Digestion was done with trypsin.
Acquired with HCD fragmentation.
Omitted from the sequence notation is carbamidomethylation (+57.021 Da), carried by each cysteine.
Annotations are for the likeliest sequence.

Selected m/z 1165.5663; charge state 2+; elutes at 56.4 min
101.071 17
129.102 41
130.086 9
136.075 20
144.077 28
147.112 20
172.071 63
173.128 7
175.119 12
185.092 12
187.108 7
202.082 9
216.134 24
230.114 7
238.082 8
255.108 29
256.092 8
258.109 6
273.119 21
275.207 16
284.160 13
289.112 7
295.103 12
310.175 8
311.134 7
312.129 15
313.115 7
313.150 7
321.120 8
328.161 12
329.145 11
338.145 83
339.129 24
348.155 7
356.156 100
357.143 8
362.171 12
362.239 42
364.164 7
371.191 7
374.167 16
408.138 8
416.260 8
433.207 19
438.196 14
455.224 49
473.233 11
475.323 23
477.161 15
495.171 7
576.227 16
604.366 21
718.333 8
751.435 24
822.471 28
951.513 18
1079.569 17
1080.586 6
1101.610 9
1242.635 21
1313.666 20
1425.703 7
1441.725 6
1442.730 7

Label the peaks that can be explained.
356.156,b3-H2O
172.071,b1
455.224,b4-H2O
362.239,y3
129.102,y1-H2O
255.108,b2-H2O
144.077,a1
822.471,y7
216.134,int(SK)
751.435,y6
475.323,y4
604.366,y5
273.119,b2
1242.635,y10
147.112,y1
1313.666,y11
136.075,Y immonium
951.513,y8
101.071,Q immonium
1079.569,y9
374.167,b3
275.207,y2
328.161,int(QQA)
329.145,int(QEA)
473.233,b4
130.086,y1-NH3
202.082,int(SN)
357.143,b3-NH3
256.092,b2-NH3
348.155,int(EAF)
1442.730,y12 isotope
230.114,int(QE-CO)
289.112,int(SNS)
311.134,int(QEA-H2O)
187.108,int(VS)
1441.725,y12
258.109,int(QE)

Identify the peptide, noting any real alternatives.
1) [+43.0058]-QTTVSNSQQAYQEAFEISKK (firm, 99%)

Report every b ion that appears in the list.
b1, b2, b3 and b4.

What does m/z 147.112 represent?
The ion y1 accounts for m/z 147.112: the last residue (K), charge 1+.

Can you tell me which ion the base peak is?
It is b3-H2O at m/z 356.156: the first 3 residues (QTT), charge 1+ after loss of water.

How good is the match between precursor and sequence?
m/z calculated: 1165.5666. Resulting error: -0.2 ppm.